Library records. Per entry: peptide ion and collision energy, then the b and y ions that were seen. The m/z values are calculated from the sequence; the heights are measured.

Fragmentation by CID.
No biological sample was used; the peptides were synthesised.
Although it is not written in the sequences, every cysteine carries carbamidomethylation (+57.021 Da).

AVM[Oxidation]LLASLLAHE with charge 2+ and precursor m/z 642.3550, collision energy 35
285.12 10 y2
318.15 5 b3
356.16 19 y3
370.70 4 y7++
427.24 10 y8++
431.23 8 b4
469.24 29 y4
483.78 14 y9++
544.32 29 b5
557.30 23 y10++
568.83 51 b11++
582.32 15 y5
606.84 10 y11++
615.35 100 b6
669.36 32 y6
702.39 10 b7
740.39 29 y7
815.47 10 b8
853.48 11 y8
928.55 21 b9
966.56 11 y9
999.59 11 b10
1113.60 3 y10
1136.65 14 b11

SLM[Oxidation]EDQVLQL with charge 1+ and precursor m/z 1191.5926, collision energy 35
472.31 4 y4
477.20 3 b4
592.23 10 b5
600.37 5 y5
715.40 5 y6
720.29 18 b6
819.36 82 b7
844.44 1 y7
932.44 82 b8
991.48 9 y8
1060.50 100 b9

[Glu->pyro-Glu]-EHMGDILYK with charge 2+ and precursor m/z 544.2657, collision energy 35
249.10 94 b2
276.60 12 b5++
310.18 24 y2
354.70 2 y6++
380.14 32 b3
389.68 22 b7++
423.26 18 y3
437.16 9 b4
471.21 1 b8++
488.75 3 y8++
536.34 33 y4
552.19 33 b5
651.37 12 y5
665.27 30 b6
708.39 100 y6
778.36 29 b7
839.43 90 y7
941.42 13 b8

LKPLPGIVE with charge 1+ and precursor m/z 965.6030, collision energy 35
339.24 8 b3
452.32 2 b4
514.29 100 y5
549.38 3 b5
606.40 5 b6
627.37 2 y6
719.48 16 b7
724.42 67 y7
818.55 29 b8
852.52 3 y8

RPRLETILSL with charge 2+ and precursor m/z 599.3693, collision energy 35
219.13 6 y2
254.16 12 b2
326.70 18 b5++
332.22 3 y3
377.22 9 b6++
410.26 3 b3
433.76 20 b7++
445.30 1 y4
472.79 2 y8++
490.31 54 b8++
521.32 6 y9++
523.35 3 b4
533.82 100 b9++
546.35 5 y5
652.39 5 b5
753.44 2 b6
788.48 2 y7
866.52 5 b7
944.58 14 y8
979.60 4 b8
1041.63 11 y9
1066.64 1 b9

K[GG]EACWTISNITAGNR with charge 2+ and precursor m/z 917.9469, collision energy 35
289.16 1 y2
346.18 13 y3
372.19 12 b2
417.22 18 y4
443.22 12 b3
473.26 1 y9++
518.27 47 y5
602.77 1 b9++
603.26 14 b4
631.35 18 y6
696.84 12 y12++
732.36 3 y13++
745.40 23 y7
789.33 28 b5
796.88 1 y14++
830.89 2 b14++
832.43 100 y8
890.38 26 b6
945.51 39 y9
1003.47 42 b7
1046.56 57 y10
1090.50 10 b8
1204.54 9 b9
1232.64 35 y11
1317.63 31 b10
1392.67 25 y12
1418.67 12 b11
1463.71 42 y13
1489.71 16 b12
1546.73 2 b13
1592.75 2 y14
1660.77 4 b14

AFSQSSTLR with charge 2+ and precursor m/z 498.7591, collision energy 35
175.12 4 y1
219.11 34 b2
288.20 7 y2
306.14 12 b3
346.19 2 y6++
389.25 43 y3
434.20 9 b4
463.24 12 y8++
476.28 31 y4
521.24 8 b5
563.31 49 y5
608.27 7 b6
691.37 21 y6
709.32 2 b7
778.41 100 y7
822.40 3 b8

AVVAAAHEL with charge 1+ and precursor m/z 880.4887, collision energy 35
341.22 1 b4
398.20 17 y3
412.26 4 b5
469.24 7 y4
483.29 8 b6
540.28 8 y5
611.31 10 y6
620.35 38 b7
710.38 8 y7
749.39 100 b8

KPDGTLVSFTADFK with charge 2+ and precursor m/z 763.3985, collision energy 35
226.15 4 b2
294.18 38 y2
341.18 11 b3
356.21 1 b7++
398.20 1 b4
409.21 5 y3
480.25 5 y4
499.25 3 b5
523.78 1 b10++
581.29 17 y5
612.34 10 b6
616.81 5 b12++
650.82 3 y12++
690.35 5 b13++
699.35 31 y13++
711.40 19 b7
728.36 16 y6
798.44 8 b8
815.39 32 y7
914.46 25 y8
945.50 17 b9
1027.55 13 y9
1046.55 7 b10
1117.59 9 b11
1128.59 5 y10
1185.61 49 y11
1232.62 100 b12
1300.64 38 y12
1379.68 18 b13
1397.69 24 y13

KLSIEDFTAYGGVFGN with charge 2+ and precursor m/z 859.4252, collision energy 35
329.22 1 b3
337.15 38 y3
436.22 4 y4
442.30 6 b4
493.24 6 y5
550.26 41 y6
571.34 11 b5
613.31 1 b11++
641.82 10 b12++
686.37 17 b6
691.35 30 b13++
713.33 66 y7
764.89 30 b14++
784.36 50 y8
793.40 24 b15++
833.44 35 b7
885.41 23 y9
934.49 40 b8
1005.53 87 b9
1032.48 11 y10
1147.51 9 y11
1168.59 100 b10
1225.61 17 b11
1276.55 7 y12
1282.63 14 b12
1381.70 82 b13
1389.63 2 y13
1476.66 5 y14
1528.77 7 b14

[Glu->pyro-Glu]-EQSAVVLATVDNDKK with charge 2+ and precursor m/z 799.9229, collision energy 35
240.10 3 b2
275.21 8 y2
327.13 10 b3
390.23 2 y3
398.17 52 b4
410.21 2 y7++
445.73 4 y8++
497.24 77 b5
502.27 9 y9++
504.28 18 y4
551.81 7 y10++
596.30 72 b6
601.34 11 y11++
619.30 19 y5
636.86 8 y12++
680.38 11 y13++
709.39 30 b7
718.37 19 y6
726.87 7 b14++
744.41 4 y14++
780.43 22 b8
819.42 47 y7
881.47 9 b9
890.46 82 y8
980.54 4 b10
1003.54 100 y9
1095.57 3 b11
1102.61 72 y10
1201.68 10 y11
1209.61 1 b12
1324.64 3 b13
1359.75 2 y13
1452.73 6 b14

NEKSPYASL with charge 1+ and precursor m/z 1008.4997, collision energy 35
372.19 12 b3
453.23 2 y4
459.22 46 b4
550.29 100 y5
556.27 3 b5
637.32 66 y6
719.34 21 b6
765.41 62 y7
790.37 80 b7
877.41 53 b8
894.46 10 y8

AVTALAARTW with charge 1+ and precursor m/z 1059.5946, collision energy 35
306.14 1 y2
343.20 8 b4
456.28 12 b5
462.25 6 y3
527.32 20 b6
533.28 8 y4
598.36 18 b7
604.32 7 y5
717.40 7 y6
754.46 100 b8
788.44 15 y7
855.50 45 b9
889.49 5 y8
988.56 3 y9

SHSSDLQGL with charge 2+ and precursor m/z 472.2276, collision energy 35
189.12 44 y2
225.10 2 b2
314.14 2 b6++
317.18 12 y3
378.17 11 b7++
399.16 2 b4
406.68 42 b8++
430.27 4 y4
514.19 4 b5
627.27 23 b6
719.36 1 y7
755.33 100 b7
812.35 21 b8